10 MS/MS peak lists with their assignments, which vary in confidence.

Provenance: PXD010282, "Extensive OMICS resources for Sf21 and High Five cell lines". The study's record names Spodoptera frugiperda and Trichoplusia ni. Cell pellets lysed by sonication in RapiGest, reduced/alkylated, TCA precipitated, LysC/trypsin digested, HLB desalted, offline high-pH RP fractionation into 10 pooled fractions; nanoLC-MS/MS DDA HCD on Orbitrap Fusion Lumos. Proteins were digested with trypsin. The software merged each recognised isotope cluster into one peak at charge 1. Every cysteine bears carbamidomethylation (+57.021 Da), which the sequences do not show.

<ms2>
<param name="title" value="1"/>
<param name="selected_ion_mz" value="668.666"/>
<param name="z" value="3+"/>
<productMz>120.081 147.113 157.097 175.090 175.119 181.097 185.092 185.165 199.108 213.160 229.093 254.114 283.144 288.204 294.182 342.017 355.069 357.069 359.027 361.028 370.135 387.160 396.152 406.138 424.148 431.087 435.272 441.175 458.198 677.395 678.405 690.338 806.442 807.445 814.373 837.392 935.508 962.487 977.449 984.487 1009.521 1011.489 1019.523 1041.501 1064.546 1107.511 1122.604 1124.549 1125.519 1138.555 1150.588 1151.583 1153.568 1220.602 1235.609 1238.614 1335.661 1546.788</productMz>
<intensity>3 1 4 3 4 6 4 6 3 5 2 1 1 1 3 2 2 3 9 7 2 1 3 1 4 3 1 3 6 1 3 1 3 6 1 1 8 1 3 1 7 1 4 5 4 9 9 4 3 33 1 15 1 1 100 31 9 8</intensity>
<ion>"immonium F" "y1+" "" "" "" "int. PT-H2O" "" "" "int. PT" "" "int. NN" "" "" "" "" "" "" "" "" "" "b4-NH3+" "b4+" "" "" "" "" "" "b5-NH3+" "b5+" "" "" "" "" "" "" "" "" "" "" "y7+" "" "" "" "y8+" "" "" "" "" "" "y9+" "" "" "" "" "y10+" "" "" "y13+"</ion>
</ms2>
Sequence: TGNNAPTIPPGFEEEFRK
Posterior probability: 90%
Taxon: Trichoplusia ni
Order taken from the database: T1-N4, P6-I8, F12-R17

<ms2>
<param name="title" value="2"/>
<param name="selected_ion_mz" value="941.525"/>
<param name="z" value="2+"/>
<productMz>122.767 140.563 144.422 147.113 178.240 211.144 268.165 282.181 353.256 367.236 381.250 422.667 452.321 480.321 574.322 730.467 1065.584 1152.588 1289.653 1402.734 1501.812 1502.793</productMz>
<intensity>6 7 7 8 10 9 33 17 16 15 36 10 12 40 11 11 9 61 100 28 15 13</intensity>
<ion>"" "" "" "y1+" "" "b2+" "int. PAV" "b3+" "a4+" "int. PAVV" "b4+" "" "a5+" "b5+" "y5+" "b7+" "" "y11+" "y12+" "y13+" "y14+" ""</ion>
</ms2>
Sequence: LPAVVIHSFTGSVEQGLK
Posterior probability: 90%
Order taken from the database: L1-P2, S8-V13, E14-L17

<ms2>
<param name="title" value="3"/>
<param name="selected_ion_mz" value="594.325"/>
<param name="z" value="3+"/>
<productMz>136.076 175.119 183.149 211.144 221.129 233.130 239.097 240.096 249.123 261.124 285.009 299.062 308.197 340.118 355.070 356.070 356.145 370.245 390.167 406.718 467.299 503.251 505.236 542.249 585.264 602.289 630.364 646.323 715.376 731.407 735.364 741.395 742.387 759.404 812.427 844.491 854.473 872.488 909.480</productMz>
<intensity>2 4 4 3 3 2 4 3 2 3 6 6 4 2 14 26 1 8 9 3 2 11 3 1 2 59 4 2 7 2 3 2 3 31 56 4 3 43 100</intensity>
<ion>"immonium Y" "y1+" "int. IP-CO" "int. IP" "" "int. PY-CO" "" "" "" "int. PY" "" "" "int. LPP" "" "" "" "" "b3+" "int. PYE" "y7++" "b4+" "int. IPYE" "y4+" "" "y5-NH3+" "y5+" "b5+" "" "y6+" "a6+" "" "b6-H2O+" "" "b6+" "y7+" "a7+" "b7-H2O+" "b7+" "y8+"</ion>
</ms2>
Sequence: KQIPYELPPLPTNDR
Posterior probability: 99%
Order taken from the database: K1-I3, T12-D14

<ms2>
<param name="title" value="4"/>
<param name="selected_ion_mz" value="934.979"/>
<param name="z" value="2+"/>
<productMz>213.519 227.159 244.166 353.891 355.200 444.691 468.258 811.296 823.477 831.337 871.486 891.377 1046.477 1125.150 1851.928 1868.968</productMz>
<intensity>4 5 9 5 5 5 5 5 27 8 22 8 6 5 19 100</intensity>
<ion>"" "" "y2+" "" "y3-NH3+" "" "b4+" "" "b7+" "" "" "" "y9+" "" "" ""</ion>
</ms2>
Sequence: RPVDNLKPEGDFEQPK
Posterior probability: 60%
Next best: something else (prob. 40%)

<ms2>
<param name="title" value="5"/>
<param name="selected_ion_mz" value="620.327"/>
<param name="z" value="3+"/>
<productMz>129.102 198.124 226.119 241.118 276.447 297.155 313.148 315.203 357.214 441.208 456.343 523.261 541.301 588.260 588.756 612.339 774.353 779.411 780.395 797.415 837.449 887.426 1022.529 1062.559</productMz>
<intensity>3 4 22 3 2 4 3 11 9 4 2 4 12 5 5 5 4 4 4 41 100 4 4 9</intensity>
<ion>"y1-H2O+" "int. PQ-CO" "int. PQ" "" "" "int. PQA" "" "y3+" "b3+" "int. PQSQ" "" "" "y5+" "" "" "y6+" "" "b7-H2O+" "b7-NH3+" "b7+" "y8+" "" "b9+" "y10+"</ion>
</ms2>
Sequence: KVEPQSQPQPQAPEPAK
Posterior probability: 90%
Taxon: Trichoplusia ni
Order taken from the database: K1-E3, P4-Q7, P8-Q9, P10-Q11, P13-E14, P15-K17

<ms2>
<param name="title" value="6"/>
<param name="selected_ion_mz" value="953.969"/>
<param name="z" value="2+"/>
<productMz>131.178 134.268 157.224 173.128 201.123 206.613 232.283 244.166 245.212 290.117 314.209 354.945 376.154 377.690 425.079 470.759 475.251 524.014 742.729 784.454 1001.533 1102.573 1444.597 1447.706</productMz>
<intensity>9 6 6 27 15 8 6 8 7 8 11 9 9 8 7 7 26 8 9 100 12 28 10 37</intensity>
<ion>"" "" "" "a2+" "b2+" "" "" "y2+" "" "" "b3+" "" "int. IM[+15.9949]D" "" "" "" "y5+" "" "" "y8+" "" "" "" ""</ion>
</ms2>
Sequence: SLIM[+15.9949]DTETTDPVLSGSPK
Posterior probability: 90%
Taxon: Trichoplusia ni
Order taken from the database: S1-L2, M4-D10, P11-L13, S14-S16, P17-K18

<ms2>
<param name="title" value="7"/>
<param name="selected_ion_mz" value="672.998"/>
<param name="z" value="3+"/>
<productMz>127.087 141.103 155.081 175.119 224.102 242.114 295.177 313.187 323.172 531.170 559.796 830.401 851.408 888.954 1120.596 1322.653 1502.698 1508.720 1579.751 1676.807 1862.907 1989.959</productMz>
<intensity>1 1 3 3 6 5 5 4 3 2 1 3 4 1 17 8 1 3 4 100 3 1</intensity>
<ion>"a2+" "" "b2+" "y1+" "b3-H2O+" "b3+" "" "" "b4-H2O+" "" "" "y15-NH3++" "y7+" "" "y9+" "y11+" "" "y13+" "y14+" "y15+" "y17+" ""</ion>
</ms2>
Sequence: GPSVPAADSDLRPGEYVMR
Posterior probability: 99%
Taxon: Trichoplusia ni
Order taken from the database: G1-P2, A7-D8, S9-D10, L11-R12, P13-M18

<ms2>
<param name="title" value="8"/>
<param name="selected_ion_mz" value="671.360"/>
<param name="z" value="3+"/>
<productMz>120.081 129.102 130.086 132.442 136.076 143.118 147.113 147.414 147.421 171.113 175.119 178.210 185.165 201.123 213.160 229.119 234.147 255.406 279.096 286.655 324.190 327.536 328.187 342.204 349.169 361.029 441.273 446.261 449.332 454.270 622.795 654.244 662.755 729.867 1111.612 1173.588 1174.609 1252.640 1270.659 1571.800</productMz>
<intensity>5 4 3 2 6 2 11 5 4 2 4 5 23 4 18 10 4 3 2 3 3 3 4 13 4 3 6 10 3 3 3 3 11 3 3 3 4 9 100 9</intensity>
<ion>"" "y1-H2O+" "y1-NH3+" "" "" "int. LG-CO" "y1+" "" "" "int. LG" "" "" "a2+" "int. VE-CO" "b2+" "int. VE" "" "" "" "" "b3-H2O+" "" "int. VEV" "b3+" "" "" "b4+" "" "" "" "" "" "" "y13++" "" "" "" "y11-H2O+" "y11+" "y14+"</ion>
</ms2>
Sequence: IVEVLGMPPDHLLDQAHK
Posterior probability: 90%
Order taken from the database: I1-V2, G6-M7, P8-H17

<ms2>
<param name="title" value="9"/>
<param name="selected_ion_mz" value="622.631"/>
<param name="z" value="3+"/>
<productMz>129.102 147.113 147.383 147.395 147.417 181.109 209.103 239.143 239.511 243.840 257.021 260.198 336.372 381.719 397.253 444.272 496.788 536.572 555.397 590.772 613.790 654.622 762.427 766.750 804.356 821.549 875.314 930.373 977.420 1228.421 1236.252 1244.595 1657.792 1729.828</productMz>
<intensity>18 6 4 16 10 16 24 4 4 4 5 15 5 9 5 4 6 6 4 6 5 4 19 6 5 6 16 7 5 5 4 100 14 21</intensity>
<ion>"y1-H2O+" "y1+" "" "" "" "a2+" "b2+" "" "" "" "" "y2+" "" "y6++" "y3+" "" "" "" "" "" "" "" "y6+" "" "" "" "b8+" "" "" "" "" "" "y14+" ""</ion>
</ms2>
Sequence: HAADSYDDTKHEVHLK
Posterior probability: 90%
Taxon: Trichoplusia ni
Order taken from the database: H1-A2, A3-D8, T9-K10, H11-V13

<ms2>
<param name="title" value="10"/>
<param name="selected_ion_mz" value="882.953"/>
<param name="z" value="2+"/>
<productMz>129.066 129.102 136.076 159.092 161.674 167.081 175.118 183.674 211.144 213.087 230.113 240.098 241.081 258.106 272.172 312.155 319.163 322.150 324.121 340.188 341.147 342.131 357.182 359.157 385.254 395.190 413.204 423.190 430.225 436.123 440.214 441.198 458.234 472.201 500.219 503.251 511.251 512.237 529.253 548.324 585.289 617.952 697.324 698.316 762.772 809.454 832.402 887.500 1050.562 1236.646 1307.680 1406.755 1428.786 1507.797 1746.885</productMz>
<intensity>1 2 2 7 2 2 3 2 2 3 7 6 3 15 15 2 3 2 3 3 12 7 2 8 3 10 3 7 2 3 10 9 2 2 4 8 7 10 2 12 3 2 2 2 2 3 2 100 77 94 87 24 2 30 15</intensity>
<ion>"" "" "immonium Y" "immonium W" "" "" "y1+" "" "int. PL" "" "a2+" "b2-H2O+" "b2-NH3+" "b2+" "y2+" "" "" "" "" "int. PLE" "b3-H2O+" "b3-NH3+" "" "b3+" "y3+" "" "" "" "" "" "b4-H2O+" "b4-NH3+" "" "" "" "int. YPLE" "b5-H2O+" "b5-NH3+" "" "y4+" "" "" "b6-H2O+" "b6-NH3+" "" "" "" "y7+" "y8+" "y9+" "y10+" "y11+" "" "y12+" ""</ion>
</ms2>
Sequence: QETVAWYPLEYIPR
Posterior probability: 99%
Order taken from the database: Q1-E2, P8-E10